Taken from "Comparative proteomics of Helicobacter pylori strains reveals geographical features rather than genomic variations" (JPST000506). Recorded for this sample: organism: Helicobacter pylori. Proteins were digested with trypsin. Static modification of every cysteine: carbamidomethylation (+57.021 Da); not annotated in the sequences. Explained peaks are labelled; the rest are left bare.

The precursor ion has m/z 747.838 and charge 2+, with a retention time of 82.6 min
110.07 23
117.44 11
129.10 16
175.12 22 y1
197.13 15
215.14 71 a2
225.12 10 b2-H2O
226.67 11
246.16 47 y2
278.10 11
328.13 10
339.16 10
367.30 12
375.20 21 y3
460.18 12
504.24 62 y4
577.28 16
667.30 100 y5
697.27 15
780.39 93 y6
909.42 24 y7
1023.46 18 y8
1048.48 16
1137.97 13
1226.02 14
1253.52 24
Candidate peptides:
- ELDNNELYEEAR, confident, 99%
Modified residues: none
Elemental formula: C62H95N17O26
Theoretical neutral mass: 1493.6634 Da
Matched intensity: 67%
Bond coverage: 8 of 11
Measured neutral mass: 1493.661 Da